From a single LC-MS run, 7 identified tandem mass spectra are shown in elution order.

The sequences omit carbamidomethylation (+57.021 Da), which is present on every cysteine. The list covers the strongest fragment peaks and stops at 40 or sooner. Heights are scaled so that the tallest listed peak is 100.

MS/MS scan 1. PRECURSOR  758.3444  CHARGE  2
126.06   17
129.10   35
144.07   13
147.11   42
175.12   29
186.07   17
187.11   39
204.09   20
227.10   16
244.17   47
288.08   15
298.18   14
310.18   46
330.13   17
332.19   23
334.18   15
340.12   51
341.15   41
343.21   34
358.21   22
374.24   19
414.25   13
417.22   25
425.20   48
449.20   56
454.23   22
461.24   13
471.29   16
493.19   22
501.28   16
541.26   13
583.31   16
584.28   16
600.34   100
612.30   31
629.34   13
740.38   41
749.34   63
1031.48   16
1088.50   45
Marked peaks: y1 +R = 175.12, y3 +PA = 343.21, y4 +A = 414.25, y5 +S = 501.28, y6 +Q = 629.34, y10 = 1031.48, y11 +G = 1088.50, y7-H2O = 740.38, b5-NH3 = 340.12, p-H2O^2+ = 749.34
Matches: {"QGGGGAGGSEEQSAPAR": "90%"}
Taxon: Caenorhabditis elegans

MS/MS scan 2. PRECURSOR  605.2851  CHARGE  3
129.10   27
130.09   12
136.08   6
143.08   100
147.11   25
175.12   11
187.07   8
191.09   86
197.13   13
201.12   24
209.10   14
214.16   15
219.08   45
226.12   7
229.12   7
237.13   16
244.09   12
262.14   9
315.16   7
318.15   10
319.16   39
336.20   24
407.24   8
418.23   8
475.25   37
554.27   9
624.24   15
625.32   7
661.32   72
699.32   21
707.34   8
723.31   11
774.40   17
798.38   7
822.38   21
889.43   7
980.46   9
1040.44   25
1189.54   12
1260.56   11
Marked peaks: y1 +K = 147.11, y2 +D = 262.14, y3 +G = 319.16, y4 +V = 418.23, y5 +G = 475.25, y7 +GE = 661.32, y8 +L = 774.40, y9 +D = 889.43, y12 +GQD = 1189.54, y13 +A = 1260.56, y14^2+ +H = 699.32, y16^2+ +VV = 798.38, b2 +SM = 219.08, b3 +V = 318.15, b5 +VH = 554.27, b6 +A = 625.32, b10 = 1040.44, y1-H2O = 129.10, y1-NH3 = 130.09, a2 = 191.09, internal GE = 187.07, internal DL-CO = 201.12, internal HA = 209.10, internal DL = 229.12, internal VH = 237.13, internal QD = 244.09, internal VVH = 336.20, internal VVHA = 407.24
Matches: {"SMVVHAGQDDLGEGVGDK": "99%"}
Taxon: Caenorhabditis elegans

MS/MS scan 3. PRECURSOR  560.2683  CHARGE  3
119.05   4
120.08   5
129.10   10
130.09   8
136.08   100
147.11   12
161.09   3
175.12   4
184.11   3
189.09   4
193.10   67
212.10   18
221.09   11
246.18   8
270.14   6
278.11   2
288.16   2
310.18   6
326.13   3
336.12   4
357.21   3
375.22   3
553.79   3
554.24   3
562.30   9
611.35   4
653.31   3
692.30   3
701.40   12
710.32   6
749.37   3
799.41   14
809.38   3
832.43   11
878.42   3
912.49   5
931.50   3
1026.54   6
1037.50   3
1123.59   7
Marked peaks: y1 +K = 147.11, y2 +V = 246.18, y3 +E = 375.22, y5 +HV = 611.35, y7 +GM = 799.41, y8 +I = 912.49, y9 +N = 1026.54, y10 +P = 1123.59, y10^2+ = 562.30, b2 +GY = 221.09, b3 +G = 278.11, y1-H2O = 129.10, y1-NH3 = 130.09, y3-H2O = 357.21, y10-NH3^2+ = 553.79, a2 = 193.10, internal PN-CO = 184.11, internal PN = 212.10, internal GMH = 326.13, internal YGD = 336.12, imm(Y) = 136.08
Matches: {"GYGDYPNIGMHVEVK": "99%"}

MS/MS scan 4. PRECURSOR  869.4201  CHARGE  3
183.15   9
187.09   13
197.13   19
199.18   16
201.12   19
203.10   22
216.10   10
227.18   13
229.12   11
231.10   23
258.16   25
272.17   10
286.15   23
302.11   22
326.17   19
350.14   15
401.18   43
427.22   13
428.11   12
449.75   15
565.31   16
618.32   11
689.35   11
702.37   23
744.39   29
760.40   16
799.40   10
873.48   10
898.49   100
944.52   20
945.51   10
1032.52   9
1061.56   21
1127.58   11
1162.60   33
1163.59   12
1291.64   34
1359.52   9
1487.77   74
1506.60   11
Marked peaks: y4 = 565.31, y5 +H = 702.37, y7 +PV = 898.49, y7^2+ = 449.75, y8 +Y = 1061.56, y9 +T = 1162.60, y10 +E = 1291.64, y12 +PV = 1487.77, y12^2+ = 744.39, b2 +VW = 286.15, b3 +D = 401.18, y13-H2O^2+ = 799.40, a2 = 258.16, internal PV = 197.13, internal DL-CO = 201.12, internal ET-CO = 203.10, internal SQ = 216.10, internal DL = 229.12, internal ET = 231.10, internal WD = 302.11, internal PVE = 326.17, internal PVET = 427.22
Matches: {"VWDLNM(+15.99)ESQPVETYPVHNYLR": "90%"}
Taxon: Caenorhabditis elegans

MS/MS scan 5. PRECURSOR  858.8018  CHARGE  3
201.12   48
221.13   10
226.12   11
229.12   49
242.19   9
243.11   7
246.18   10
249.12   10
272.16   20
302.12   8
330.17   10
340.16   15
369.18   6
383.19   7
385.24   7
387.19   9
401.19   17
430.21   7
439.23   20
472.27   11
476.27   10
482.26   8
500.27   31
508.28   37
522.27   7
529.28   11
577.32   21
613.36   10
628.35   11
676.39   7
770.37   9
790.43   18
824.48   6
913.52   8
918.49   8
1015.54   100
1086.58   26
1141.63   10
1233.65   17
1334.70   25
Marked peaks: y2 +VK = 246.18, y4 +TE = 476.27, y5 +T = 577.32, y6 +V = 676.39, y7 +N = 790.43, y8 +Q = 918.49, y9 +P = 1015.54, y9^2+ = 508.28, y10 +A = 1086.58, y11 +F = 1233.65, y12 +T = 1334.70, b2 +VE = 229.12, b3 +T = 330.17, b4 +G = 387.19, b6 +II = 613.36, b11 = 1141.63, b4-H2O = 369.18, b5-H2O = 482.26, a2 = 201.12, internal TF-CO = 221.13, internal PQ = 226.12, internal IK = 242.19, internal QN = 243.11, internal TF = 249.12, internal TGI = 272.16, internal PGM(+15.99) = 302.12, internal PQN = 340.16, internal TGII = 385.24, internal PGM(+15.99)V = 401.19, internal KPGM(+15.99) = 430.21, internal PQNV = 439.23
Matches: {"VETGIIKPGM(+15.99)VVTFAPQNVTTEVK": "99%"}
Taxon: Caenorhabditis elegans

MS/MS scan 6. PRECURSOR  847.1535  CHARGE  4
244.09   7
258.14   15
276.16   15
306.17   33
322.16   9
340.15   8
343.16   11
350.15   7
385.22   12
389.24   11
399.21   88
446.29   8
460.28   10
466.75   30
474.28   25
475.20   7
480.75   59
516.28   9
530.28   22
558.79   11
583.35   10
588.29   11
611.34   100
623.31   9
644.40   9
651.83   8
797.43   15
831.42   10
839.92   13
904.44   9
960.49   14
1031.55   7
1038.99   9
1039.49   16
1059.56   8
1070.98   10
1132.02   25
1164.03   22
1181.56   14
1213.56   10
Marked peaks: y2 +EK = 276.16, y3 +L = 389.24, y4 +A = 460.28, y6 +LA = 644.40, y15^2+ = 839.92, y16^2+ +E = 904.44, y19^2+ +GM(+15.99)E = 1070.98, y21^2+ +GE = 1164.03, y22^2+ +V = 1213.56, b4 = 474.28, b5 +H = 611.34, b5^2+ = 306.17, b6 +W = 797.43, b6^2+ = 399.21, b7 +Y = 960.49, b7^2+ = 480.75, b8 +V = 1059.56, b8^2+ = 530.28, b9^2+ +G = 558.79, b10^2+ +E = 623.31, b11^2+ +G = 651.83, y2-H2O = 258.14, y15-NH3^2+ = 831.42, y19-CH4SO^2+ = 1038.99, y21-CH4SO^2+ = 1132.02, y22-CH4SO^2+ = 1181.56, a4 = 446.29, a5 = 583.35, a8 = 1031.55, internal GEG = 244.09, internal WY-CO = 322.16, internal VGEG = 343.16, internal WY = 350.15, y19-CH4SO^2+ 13C = 1039.49
Matches: {"RAFVHWYVGEGM(+15.99)EEGEFTEAREDLAALEK": "99%"}

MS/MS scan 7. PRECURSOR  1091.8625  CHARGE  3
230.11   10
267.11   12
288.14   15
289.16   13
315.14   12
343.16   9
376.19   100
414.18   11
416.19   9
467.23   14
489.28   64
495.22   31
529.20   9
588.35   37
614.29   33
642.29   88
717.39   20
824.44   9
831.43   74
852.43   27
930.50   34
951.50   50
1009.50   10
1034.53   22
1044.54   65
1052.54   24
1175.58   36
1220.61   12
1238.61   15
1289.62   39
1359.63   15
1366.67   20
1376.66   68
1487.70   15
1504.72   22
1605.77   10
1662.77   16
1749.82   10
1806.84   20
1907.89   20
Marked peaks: y2 +NR = 289.16, y3 +S = 376.19, y4 +I = 489.28, y5 +V = 588.35, y6 +E = 717.39, y7 +N = 831.43, y8 +V = 930.50, y9 +N = 1044.54, y10 +M = 1175.58, y11 +N = 1289.62, y12 +S = 1376.66, y13 +Q = 1504.72, y14 +T = 1605.77, y16 +SG = 1749.82, y17 +G = 1806.84, y18 +T = 1907.89, b4 = 495.22, b5 +F = 642.29, b7 +PL = 852.43, b8 +V = 951.50, b9 +T = 1052.54, b10 +W = 1238.61, b11 +Q = 1366.67, y12-NH3 = 1359.63, y13-NH3 = 1487.70, b9-H2O = 1034.53, b10-H2O = 1220.61, a4 = 467.23, a5 = 614.29, internal QT = 230.11, internal EH = 267.11, internal TW = 288.14, internal WQ = 315.14, internal VNE = 343.16, internal EHF = 414.18, internal TWQ = 416.19, internal DEHF = 529.20
Matches: {"LDEHFPLVTWQTGSGTQSNMNVNEVISNR": "99%"}
Taxon: Caenorhabditis elegans

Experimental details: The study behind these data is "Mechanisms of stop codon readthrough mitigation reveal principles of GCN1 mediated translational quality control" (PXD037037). The study's record names Caenorhabditis elegans and Homo sapiens. Proteolytic enzyme: trypsin. Fragmentation: HCD; instrument: Q Exactive HF.